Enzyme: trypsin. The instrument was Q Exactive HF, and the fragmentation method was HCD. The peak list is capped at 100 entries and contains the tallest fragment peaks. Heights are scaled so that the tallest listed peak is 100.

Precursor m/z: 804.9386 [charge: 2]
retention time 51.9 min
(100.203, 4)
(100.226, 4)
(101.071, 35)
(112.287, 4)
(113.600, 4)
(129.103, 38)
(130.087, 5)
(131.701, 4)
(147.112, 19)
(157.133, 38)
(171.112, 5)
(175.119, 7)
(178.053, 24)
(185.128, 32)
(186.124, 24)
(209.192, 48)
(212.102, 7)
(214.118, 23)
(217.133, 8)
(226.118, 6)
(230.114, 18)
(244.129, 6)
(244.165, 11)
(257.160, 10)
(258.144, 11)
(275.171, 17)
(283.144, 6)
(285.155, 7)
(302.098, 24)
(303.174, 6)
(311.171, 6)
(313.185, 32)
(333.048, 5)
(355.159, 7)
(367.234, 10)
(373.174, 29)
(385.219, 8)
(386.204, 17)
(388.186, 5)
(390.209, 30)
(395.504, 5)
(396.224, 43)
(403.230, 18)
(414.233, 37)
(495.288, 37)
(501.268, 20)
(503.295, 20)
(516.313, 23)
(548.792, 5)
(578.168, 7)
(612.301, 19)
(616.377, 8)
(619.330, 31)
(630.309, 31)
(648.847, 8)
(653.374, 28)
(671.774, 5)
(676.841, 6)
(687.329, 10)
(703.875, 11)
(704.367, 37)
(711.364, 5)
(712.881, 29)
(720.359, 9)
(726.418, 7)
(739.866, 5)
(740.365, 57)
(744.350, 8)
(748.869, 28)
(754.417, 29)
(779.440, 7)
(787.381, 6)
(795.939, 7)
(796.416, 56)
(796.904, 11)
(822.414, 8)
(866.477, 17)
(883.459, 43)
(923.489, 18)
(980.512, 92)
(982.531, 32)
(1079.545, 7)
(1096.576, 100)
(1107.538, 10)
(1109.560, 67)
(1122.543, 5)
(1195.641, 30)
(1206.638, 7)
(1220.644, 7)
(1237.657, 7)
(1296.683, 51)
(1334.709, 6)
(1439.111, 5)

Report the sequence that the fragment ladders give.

Precursor m/z 804.9386, charge 2+, neutral mass 1607.863 Da.

y ions: C-terminus first, starting mass water plus a proton (19.018):
y1 147.112: +128.094 = K
y2 275.171: +128.059 = Q
y3 403.230: +128.059 = Q
y4 516.313: +113.083 = L/I
y5 653.374: +137.061 = H
y6 754.417: +101.043 = T
y7 883.459: +129.042 = E
y8 982.531: +99.072 = V
y9 1096.576: +114.045 = N
y10 1195.641: +99.065 = V
y11 1296.683: +101.042 = T
MH+ minus the last y ion: 312.19 = perhaps R + R

b ions: N-terminus first, starting mass one proton (1.007):
b2 185.128: +184.121 = tentatively A + L/I, order unknown
b3 313.185: +128.057 = Q
b4 414.233: +101.048 = T
b? 726.418: +312.185 = perhaps R + R
b? 1206.638: +480.220 = a gap of unknown composition
b? 1334.709: +128.071 = Q
The whole peptide (MH+ - H2O) lies 256.15 above the last b ion, matching tentatively K + Q, order unknown

Reading, N- to C-terminus: [184.121 Da]QTVNVETHLQQK (unresolved stretches are given as masses). L = Leu or Ile.

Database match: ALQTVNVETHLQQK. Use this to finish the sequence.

The gap of 184.121 is AL, calculated 184.121.
Peptide mass: 1607.863 Da (calculated).

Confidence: secure, 99%
Explained peaks: 101.071 is imm Q, 129.103 is y1-H2O, 130.087 is y1-NH3, 147.112 is y1, 157.133 is a2, 185.128 is b2, 186.124 is VN-CO internal, 212.102 is QT-H2O internal, 214.118 is VN internal, 230.114 is QT internal, 257.160 is y2-H2O, 258.144 is y2-NH3, 275.171 is y2, 313.185 is b3, 385.219 is y3-H2O, 386.204 is y3-NH3, 396.224 is b4-H2O, 403.230 is y3, 414.233 is b4, 495.288 is b5-H2O, 516.313 is y4, 548.792 is y9^2, 648.847 is y11^2, 653.374 is y5, 703.875 is y12-H2O^2, 704.367 is y12-NH3^2, 712.881 is y12^2, 726.418 is b7, 754.417 is y6, 795.939 is precursor-H2O^2, 796.416 is precursor-NH3^2, 883.459 is y7, 982.531 is y8, 1079.545 is y9-NH3, 1096.576 is y9, 1195.641 is y10, 1206.638 is b11, 1296.683 is y11, 1334.709 is b12
Probably co-isolated: IGSDKEGGSYLLSQR, 2+, precursor 805.41. Ions: 171.112 is b2, 175.119 is y1, 303.174 is y2, 373.174 is b4, 390.209 is y3, 501.268 is b5, 503.295 is y4, 616.377 is y5, 630.309 is b6, 687.329 is b7, 744.350 is b8, 779.440 is y6, 866.477 is y7, 923.489 is y8, 980.512 is y9, 1109.560 is y10, 1237.657 is y11